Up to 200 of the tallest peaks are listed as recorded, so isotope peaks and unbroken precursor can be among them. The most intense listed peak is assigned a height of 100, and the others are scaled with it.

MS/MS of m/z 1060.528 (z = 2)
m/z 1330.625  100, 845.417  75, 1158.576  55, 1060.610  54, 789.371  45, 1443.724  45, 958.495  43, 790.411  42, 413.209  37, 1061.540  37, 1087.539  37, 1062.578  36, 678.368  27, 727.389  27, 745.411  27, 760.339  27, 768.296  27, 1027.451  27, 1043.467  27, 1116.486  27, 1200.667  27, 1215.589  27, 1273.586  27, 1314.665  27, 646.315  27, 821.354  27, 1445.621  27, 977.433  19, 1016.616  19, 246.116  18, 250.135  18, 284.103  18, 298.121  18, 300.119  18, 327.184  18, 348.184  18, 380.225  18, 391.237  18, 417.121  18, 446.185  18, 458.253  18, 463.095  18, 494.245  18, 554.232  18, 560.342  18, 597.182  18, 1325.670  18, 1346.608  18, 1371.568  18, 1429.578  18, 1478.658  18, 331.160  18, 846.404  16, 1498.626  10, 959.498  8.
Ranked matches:
  TSELVFLGDAELGPASDGVSR [strong, 90%]
Mods: none
Elemental formula: C91H146N24O34
Theoretical neutral mass: 2119.0433 Da
Precursor neutral mass: 2119.041 Da
Order not shown by the fragments: T1-L7, G8-D9, G13-R21
Peak assignments: 300.119 is b3-H2O | 845.417 is y9 | 958.495 is y10 | 959.498 is y10 M+1 | 1087.539 is y11 | 1158.576 is y12 | 1314.665 is b13-H2O | 1330.625 is y14

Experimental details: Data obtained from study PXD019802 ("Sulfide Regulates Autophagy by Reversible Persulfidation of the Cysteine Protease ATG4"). The biological material was derived from Arabidopsis thaliana. Sample conditions: genotype: wild type; material: leaf; treatment: abscisic acid; time: 3 h; medium: soil; extract: persulfidated proteins (tag-switch, streptavidin enrichment). The protease used was trypsin. Run on TripleTOF 5600.